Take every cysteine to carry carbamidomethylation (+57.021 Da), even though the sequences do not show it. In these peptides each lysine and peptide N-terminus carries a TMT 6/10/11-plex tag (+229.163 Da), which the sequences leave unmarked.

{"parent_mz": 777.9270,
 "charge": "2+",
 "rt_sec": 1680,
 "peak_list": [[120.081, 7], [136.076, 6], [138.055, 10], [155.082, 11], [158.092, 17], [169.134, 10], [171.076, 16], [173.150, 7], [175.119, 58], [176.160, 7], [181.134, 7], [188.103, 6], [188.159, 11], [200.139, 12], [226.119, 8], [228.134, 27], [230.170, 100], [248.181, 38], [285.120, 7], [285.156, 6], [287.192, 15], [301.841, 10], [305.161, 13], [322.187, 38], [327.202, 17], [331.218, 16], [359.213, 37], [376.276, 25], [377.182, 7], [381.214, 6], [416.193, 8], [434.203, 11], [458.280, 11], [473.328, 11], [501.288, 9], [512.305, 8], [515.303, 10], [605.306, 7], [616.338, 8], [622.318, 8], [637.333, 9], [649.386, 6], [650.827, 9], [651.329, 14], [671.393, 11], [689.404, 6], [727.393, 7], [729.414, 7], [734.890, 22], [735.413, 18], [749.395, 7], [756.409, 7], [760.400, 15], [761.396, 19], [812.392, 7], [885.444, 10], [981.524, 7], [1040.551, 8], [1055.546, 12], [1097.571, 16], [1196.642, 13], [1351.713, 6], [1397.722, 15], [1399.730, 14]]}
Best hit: EVGPSGPAGLTGQR (85%)
Elemental formula: C63[13C]4H112N19[15N]O22
Intensity explained: 34%
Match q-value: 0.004
Source protein: Type I collagen (A0A3G1ZIU1)
Order not fixed by the main ion series: P4-G6, P7-G9, L10-Q13
Identified fragments: 175.119 (y1); 1040.551 (y11); 1097.571 (y12); 1196.642 (y13); 359.213 (b1); 458.280 (b2); 515.303 (b3); 756.409 (b6); 981.524 (b9); 158.092 (y1-NH3); 331.218 (a1); 226.119 (int GPA); 230.170 (tag ion)

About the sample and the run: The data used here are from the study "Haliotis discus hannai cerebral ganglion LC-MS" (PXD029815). organism=Haliotis discus hannai. Conditions of this sample: run type: fraction series; material: cerebral ganglion; time of day: 00:00 (group D) and 12:00 (group L) mixed in TMT set. Protein digestion was performed with trypsin. Acquired on LTQ FT with HCD.